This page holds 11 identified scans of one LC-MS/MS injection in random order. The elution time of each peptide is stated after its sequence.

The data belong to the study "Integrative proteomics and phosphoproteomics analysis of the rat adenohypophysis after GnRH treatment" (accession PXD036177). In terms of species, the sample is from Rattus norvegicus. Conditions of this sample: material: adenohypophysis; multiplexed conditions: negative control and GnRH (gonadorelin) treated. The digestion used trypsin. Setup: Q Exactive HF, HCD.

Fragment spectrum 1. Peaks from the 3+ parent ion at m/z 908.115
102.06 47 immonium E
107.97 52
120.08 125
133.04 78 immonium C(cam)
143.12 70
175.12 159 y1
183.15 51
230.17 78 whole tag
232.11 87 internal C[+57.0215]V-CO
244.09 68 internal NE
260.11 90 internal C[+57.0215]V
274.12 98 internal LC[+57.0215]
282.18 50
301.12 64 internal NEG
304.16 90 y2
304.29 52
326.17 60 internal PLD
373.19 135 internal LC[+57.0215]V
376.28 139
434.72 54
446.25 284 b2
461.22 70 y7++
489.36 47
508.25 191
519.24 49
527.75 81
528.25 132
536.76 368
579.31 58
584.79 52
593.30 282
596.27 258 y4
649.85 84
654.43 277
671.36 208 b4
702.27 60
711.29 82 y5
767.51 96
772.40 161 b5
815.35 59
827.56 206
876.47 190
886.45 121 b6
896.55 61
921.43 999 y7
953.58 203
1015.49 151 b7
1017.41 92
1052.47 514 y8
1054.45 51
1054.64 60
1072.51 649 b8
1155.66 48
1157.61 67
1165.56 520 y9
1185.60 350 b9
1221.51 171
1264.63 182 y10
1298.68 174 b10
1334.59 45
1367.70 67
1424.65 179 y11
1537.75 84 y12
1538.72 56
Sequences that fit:
- [+229.1629]-TDPQTNEGILC[+57.0215]VIMPLDYEER (confidence 99%)
RT (min): 52.2

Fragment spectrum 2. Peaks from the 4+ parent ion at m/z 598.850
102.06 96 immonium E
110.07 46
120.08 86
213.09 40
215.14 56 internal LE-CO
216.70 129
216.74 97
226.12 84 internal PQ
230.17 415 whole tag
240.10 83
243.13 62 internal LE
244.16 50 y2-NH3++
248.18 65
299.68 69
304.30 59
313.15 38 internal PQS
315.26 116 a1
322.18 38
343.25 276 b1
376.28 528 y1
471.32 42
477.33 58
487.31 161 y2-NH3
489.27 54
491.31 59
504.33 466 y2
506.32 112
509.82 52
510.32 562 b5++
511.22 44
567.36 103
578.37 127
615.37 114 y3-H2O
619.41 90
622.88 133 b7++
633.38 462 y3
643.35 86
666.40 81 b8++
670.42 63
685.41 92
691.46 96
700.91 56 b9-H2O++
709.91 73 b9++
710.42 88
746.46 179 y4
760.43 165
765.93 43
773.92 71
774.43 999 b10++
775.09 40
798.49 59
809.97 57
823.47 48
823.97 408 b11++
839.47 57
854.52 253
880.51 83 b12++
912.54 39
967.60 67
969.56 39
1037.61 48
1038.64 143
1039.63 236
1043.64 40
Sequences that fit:
- [+229.1629]-LMTSK[+229.1629]PQSSEVLEQK[+229.1629] (confidence 99%)
RT (min): 35.5

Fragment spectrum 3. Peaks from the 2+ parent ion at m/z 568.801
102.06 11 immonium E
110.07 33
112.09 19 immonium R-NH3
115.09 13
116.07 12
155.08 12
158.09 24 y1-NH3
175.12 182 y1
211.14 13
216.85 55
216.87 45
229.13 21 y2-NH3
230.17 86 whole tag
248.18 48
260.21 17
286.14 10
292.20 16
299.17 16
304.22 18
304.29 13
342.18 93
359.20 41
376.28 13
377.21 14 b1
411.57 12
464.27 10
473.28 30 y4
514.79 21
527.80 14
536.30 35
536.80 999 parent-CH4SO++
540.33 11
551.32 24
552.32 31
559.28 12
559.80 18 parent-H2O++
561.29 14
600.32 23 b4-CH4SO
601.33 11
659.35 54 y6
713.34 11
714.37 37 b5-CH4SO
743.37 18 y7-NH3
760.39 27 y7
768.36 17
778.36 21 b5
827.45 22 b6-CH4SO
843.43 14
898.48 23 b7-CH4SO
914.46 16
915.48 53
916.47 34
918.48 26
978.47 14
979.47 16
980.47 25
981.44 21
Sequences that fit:
- [+229.1629]-M[+15.9949]TGENIAR (confidence 99%)
RT (min): 11.7

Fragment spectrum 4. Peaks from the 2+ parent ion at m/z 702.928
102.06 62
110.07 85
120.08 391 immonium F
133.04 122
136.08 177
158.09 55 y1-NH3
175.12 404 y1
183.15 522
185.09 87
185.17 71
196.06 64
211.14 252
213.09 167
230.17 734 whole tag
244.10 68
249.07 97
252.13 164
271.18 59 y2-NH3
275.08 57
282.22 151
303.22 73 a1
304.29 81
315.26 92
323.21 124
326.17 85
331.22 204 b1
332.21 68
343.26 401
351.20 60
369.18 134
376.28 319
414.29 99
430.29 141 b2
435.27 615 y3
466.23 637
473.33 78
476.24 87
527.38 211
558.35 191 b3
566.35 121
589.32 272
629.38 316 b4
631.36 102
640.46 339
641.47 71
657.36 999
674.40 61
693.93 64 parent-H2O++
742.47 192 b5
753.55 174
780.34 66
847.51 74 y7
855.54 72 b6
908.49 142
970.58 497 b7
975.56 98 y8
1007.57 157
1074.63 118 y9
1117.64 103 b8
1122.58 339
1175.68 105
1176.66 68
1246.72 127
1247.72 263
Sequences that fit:
- [+229.1629]-TVQALIDFIR (confidence 99%)
RT (min): 51.8

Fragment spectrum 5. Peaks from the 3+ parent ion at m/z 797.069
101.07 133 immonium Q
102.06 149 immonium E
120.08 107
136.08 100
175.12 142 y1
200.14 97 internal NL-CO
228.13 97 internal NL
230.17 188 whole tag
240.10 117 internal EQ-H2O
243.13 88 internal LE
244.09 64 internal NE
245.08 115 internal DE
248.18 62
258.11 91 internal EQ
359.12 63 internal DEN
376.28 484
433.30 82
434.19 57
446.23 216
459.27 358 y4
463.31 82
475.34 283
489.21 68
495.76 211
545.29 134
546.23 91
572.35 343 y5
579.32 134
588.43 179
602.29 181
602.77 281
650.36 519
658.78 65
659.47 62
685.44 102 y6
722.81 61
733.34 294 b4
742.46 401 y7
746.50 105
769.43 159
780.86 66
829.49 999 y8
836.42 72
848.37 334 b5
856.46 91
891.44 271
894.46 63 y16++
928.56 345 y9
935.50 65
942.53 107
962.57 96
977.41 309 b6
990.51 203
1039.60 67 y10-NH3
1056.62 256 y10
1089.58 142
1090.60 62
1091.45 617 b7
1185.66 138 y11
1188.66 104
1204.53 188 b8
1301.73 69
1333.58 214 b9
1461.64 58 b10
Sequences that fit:
- [+229.1629]-ENEMDENLEQVSGIIGNLR (confidence 99%)
RT (min): 49.4

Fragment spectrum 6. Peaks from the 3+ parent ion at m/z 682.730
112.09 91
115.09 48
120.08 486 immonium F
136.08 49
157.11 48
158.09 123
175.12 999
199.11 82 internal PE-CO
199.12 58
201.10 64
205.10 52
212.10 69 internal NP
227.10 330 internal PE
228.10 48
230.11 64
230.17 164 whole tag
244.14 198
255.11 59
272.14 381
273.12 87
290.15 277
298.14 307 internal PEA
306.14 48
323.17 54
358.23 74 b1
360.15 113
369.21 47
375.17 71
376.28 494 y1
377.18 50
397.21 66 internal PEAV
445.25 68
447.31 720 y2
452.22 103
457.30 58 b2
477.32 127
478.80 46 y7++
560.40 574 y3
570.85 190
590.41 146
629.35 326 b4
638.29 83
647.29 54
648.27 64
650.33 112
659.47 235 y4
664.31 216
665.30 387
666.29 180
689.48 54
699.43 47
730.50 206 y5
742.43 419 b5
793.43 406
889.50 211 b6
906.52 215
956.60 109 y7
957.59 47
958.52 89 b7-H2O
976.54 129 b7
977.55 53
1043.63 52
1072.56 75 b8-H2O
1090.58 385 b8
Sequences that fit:
- [+229.1629]-QVGDIFSNPEAVLAK[+229.1629] (confidence 99%)
RT (min): 48.8

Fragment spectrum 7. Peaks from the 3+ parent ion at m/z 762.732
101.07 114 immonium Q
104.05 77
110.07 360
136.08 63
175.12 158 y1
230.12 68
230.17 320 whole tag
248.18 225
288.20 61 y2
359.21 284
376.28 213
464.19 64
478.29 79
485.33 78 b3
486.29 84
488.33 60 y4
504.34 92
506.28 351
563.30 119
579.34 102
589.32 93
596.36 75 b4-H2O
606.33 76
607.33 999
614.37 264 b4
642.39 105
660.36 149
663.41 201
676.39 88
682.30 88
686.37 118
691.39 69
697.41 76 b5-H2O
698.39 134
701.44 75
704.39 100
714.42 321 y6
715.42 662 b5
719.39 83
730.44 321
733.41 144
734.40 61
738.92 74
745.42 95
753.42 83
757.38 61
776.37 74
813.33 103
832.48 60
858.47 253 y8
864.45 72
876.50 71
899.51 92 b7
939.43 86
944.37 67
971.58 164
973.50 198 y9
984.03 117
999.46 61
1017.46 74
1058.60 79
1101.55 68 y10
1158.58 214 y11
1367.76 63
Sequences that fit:
- [+229.1629]-AALETPSTQGQDGSPESLIR (confidence 99%)
RT (min): 38.3

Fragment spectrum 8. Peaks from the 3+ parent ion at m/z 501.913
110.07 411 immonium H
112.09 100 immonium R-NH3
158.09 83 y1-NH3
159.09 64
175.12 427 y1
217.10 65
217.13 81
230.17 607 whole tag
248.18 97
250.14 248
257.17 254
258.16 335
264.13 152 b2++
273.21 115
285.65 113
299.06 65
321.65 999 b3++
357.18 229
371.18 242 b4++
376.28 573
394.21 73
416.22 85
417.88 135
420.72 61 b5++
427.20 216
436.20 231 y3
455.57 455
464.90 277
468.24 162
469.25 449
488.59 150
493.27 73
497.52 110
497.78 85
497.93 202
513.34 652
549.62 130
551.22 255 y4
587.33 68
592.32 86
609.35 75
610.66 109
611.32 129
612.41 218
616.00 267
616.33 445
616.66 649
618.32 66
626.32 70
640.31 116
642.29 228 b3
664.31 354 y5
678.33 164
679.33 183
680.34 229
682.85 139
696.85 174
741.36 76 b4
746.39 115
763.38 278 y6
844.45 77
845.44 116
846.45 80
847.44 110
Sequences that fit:
- [+229.1629]-C[+57.0215]HDVVIDTC[+57.0215]R (confidence 99%)
RT (min): 17.9

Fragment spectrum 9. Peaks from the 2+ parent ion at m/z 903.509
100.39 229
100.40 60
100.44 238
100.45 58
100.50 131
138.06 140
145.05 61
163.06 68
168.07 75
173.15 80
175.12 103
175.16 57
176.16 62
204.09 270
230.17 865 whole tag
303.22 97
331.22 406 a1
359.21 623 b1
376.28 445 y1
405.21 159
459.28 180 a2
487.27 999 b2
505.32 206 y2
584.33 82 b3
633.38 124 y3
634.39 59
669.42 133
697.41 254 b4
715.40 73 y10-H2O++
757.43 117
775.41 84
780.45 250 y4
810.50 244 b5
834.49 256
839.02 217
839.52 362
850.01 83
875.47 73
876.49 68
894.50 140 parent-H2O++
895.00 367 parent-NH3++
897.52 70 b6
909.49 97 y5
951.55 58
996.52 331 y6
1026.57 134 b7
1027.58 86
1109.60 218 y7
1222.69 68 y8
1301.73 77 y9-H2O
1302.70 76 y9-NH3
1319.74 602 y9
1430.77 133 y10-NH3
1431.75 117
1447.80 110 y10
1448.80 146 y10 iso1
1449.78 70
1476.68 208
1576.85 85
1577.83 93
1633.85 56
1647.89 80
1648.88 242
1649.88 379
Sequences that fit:
- [+229.1629]-EQPILSEFQEK[+229.1629] (confidence 99%)
RT (min): 44.2

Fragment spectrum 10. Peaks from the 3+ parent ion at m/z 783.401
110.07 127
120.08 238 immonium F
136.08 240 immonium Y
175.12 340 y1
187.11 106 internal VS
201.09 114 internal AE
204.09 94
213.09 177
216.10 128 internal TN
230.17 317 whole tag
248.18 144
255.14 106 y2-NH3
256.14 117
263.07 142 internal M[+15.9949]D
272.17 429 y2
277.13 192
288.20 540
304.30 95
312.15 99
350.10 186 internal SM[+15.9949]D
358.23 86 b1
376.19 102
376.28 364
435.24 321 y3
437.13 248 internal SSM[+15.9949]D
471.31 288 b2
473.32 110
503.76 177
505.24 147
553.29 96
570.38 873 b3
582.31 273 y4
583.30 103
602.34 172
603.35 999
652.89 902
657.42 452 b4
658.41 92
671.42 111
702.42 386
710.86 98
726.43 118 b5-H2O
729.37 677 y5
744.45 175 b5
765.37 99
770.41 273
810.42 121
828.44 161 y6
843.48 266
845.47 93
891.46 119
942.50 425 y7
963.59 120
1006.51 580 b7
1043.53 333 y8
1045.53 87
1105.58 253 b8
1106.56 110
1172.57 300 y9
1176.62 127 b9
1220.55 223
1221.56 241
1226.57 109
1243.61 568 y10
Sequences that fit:
- [+229.1629]-QLVSSM[+15.9949]DVAETNVFFYPR (confidence 99%)
RT (min): 47.9

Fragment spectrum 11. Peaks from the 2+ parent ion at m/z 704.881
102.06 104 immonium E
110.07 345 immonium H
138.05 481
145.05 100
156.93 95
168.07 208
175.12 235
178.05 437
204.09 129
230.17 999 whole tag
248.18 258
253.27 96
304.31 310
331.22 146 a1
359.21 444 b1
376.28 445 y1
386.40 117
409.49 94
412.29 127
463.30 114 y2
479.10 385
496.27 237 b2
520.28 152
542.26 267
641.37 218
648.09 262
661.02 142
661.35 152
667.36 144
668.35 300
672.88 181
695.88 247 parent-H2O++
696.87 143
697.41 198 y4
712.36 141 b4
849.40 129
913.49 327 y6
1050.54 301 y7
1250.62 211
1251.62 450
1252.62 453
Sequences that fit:
- [+229.1629]-EHSESFSK[+229.1629] (confidence 98%)
RT (min): 16.0